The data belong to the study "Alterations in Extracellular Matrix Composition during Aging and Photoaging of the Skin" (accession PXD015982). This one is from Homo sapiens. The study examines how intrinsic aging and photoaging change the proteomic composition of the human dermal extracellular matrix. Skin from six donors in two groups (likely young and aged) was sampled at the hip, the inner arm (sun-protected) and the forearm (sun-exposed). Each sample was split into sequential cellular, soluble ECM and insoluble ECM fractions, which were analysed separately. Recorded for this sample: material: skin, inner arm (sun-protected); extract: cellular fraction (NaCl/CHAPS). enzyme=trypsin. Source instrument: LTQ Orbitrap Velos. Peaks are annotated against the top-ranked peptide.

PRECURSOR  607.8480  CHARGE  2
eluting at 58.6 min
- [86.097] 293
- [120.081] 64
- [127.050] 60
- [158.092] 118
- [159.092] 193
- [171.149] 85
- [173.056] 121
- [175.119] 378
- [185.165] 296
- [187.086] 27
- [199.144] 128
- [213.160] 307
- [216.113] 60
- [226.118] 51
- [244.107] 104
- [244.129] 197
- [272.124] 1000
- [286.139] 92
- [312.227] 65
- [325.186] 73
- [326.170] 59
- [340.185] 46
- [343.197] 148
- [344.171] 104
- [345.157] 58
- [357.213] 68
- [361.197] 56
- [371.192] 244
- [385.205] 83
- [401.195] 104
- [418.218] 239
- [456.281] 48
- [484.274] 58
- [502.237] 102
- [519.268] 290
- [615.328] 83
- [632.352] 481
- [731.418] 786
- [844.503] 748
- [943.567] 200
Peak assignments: y1 +R = 175.12; y2 +W = 361.20; y3 +G = 418.22; y4 +T = 519.27; y5 +L = 632.35; y6 +V = 731.42; y7 +I = 844.50; y8 +V = 943.57; b2 +GD = 173.06; b3 +V = 272.12; b4 +V = 371.19; b5 +I = 484.27; y1-17 = 158.09; y2-17 = 344.17; y3-17 = 401.20; y4-17 = 502.24; y5-17 = 615.33; y6-18(2+) = 357.21; a3 = 244.13; a4 = 343.20; a5 = 456.28; int(VV-28) = 171.15; int(VI-28) = 185.17; int(VV) = 199.14; int(VI) = 213.16; int(GW-28) = 216.11; int(GW) = 244.11; int(VVI) = 312.23; int(TGW) = 345.16; imm L/I = 86.10; imm W = 159.09
Candidate sequences:
1. GDVVIVLTGWR (prob. 99%)
Mods: none
Precursor error: -0.4 ppm
Species: Homo sapiens
Precursor neutral mass: 1213.681 Da